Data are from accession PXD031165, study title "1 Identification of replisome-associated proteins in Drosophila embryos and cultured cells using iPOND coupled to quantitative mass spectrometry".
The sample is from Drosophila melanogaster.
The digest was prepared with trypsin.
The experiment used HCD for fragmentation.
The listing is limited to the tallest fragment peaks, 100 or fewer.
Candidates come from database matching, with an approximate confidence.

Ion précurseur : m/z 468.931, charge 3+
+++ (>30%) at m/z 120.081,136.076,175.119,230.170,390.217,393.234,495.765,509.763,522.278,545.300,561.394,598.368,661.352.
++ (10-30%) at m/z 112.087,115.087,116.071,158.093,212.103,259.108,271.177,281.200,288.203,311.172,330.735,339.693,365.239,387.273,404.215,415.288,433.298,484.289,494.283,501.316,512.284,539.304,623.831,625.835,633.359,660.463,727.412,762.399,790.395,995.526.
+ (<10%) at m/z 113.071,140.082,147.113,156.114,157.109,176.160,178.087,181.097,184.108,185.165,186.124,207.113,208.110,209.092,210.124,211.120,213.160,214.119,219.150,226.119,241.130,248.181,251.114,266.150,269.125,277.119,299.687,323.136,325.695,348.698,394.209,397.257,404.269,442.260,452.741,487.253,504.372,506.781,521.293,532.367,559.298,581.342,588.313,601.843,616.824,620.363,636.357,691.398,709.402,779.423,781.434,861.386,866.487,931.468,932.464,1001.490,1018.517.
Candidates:
  [TMT6plex]-YEREPNVLR (99%)
Formula: C59[13C]4H102N17[15N]O18
Calculated monoisotopic mass: 1403.7724 Da
Bonds covered: 8 of 8
Protein: Ribonuclease Z, mitochondrial (RNaseZ, Q8MKW7)
Species: Drosophila melanogaster
Observed mass: 1403.771 Da
Residues whose order the peaks leave open: none
Annotated peaks:
- 175.119: y1
- 288.203: y2
- 387.273: y3
- 501.316: y4
- 598.368: y5
- 299.687: y5++
- 727.412: y6
- 442.260: y7++
- 506.781: y8++
- 393.234: b1
- 522.278: b2
- 339.693: b3++
- 404.215: b4++
- 452.741: b5++
- 1018.517: b6
- 509.763: b6++
- 559.298: b7++
- 157.109: y1-H2O
- 158.093: y1-NH3
- 271.177: y2-NH3
- 484.289: y4-NH3
- 581.342: y5-NH3
- 709.402: y6-H2O
- 866.487: y7-NH3
- 995.526: y8-NH3
- 661.352: b3-NH3
- 790.395: b4-NH3
- 1001.490: b6-NH3
- 365.239: a1
- 494.283: a2
- 184.108: internal PN-CO
- 185.165: internal VL-CO
- 186.124: internal NV-CO
- 212.103: internal PN
- 213.160: internal VL
- 214.119: internal NV
- 311.172: internal PNV
- 112.087: imm(R-NH3)
- 136.076: imm(Y)
- 230.170: cleaved tag